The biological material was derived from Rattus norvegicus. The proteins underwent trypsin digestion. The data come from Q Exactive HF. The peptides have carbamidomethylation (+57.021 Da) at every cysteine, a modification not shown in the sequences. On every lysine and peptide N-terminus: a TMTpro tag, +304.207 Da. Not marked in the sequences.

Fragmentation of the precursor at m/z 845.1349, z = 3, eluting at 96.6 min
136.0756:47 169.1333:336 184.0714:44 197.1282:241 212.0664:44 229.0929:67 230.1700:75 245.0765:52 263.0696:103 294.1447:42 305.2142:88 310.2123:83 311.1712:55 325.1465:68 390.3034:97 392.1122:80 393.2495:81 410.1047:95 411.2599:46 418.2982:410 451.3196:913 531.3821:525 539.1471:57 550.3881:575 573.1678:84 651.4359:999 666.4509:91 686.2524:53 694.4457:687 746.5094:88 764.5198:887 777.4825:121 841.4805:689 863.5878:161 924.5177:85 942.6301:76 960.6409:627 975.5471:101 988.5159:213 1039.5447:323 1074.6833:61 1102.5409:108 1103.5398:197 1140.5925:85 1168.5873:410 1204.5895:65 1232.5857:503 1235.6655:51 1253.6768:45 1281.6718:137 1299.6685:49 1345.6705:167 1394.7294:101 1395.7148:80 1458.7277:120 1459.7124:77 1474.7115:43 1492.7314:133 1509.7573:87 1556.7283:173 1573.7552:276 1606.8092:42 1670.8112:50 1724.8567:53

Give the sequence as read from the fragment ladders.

The precursor at m/z 845.1349 with charge 3+ has a neutral mass of 2532.383 Da.

y ions, from the C-terminus, starting at water plus a proton (19.018):
y1 451.3196: +432.3018 = K(+304.21)
y2 550.3881: +99.0685 = V
y3 651.4359: +101.0478 = T
y4 764.5198: +113.0839 = L/I
y5 863.5878: +99.0680 = V
y6 960.6409: +97.0531 = P
y7 1074.6833: +114.0424 = N
From the end of the y ladder to the whole peptide (MH+): 1458.71 = a gap (residues unknown)

Reading the b ions from the N-terminus, with a proton (1.007) as the start:
b1 418.2982: +417.2909 = L/I with the terminal +304.21
b2 531.3821: +113.0839 = L/I
b3 694.4457: +163.0636 = Y
b4 841.4805: +147.0348 = M(+15.99)
b5 988.5159: +147.0354 = M(+15.99)
b6 1103.5398: +115.0239 = D
b7 1232.5857: +129.0459 = E
b8 1345.6705: +113.0848 = L/I
b9 1459.7124: +114.0419 = N
b10 1573.7552: +114.0428 = N
b11 1670.8112: +97.0560 = P

The matching sequence is ILYM[Oxidation]M[Oxidation]DEINNPVLTVK, which has a calculated mass of 2532.383 Da. The mass differences alone cannot distinguish L from I.

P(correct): 0.99
Matched peaks: 136.08 immonium Y | 169.13 int. PV-CO | 197.13 int. PV | 229.09 int. NN | 245.08 int. DE | 263.07 int. M[Oxidation]D | 305.21 whole tag | 310.21 int. PVL | 311.17 int. NPV | 390.30 a1 | 392.11 int. M[Oxidation]DE | 410.10 int. M[Oxidation]M[Oxidation]D | 411.26 int. PVLT | 418.30 b1 | 451.32 y1 | 531.38 b2 | 539.15 int. M[Oxidation]M[Oxidation]DE | 550.39 y2 | 573.17 int. YM[Oxidation]M[Oxidation]D | 651.44 y3 | 666.45 a3 | 694.45 b3 | 746.51 y4-H2O | 764.52 y4 | 777.48 b4-CH4SO | 841.48 b4 | 863.59 y5 | 924.52 b5-CH4SO | 942.63 y6-H2O | 960.64 y6 | 988.52 b5 | 1039.54 b6-CH4SO | 1074.68 y7 | 1103.54 b6 | 1168.59 b7-CH4SO | 1204.59 a7 | 1232.59 b7 | 1281.67 b8-CH4SO | 1345.67 b8 | 1395.71 b9-CH4SO | 1459.71 b9 | 1509.76 b10-CH4SO | 1556.73 b10-NH3 | 1573.76 b10 | 1606.81 b11-CH4SO | 1670.81 b11